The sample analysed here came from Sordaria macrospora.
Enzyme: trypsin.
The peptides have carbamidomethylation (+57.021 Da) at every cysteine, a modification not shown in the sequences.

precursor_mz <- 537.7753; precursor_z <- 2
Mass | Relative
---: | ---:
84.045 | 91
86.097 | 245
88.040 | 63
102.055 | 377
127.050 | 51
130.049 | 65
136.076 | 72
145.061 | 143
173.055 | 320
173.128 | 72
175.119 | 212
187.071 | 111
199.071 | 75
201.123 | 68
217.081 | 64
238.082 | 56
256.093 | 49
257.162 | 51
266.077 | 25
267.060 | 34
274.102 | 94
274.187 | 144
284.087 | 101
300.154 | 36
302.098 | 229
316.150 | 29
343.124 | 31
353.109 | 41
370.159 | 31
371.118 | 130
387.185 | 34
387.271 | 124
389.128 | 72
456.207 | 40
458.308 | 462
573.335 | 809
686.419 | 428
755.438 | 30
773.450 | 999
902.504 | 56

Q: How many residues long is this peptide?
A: It has 10 residues.

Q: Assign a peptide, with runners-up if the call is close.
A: DGESLDAIVR [0.99]

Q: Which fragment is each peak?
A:
- imm(E-H2O), 84.045
- imm(L/I), 86.097
- a1, 88.040
- imm(E), 102.055
- a2, 145.061
- b2, 173.055
- int SL-CO, 173.128
- y1, 175.119
- int GE, 187.071
- int ES-H2O, 199.071
- int SL, 201.123
- int ES, 217.081
- y2-NH3, 257.162
- a3, 274.102
- y2, 274.187
- b3-H2O, 284.087
- int LDA, 300.154
- b3, 302.098
- int SLD, 316.150
- b4-H2O, 371.118
- int GESL, 387.185
- y3, 387.271
- b4, 389.128
- y4, 458.308
- y5, 573.335
- y6, 686.419
- y7-H2O, 755.438
- y7, 773.450

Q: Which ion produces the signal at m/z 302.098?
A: m/z: 302.098 | Ion: b3 | Description: the first 3 residues (DGE), charge 1+

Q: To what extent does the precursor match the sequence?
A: The error is +0.7 ppm relative to the theoretical m/z of 537.7749.

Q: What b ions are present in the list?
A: b2, b3 and b4.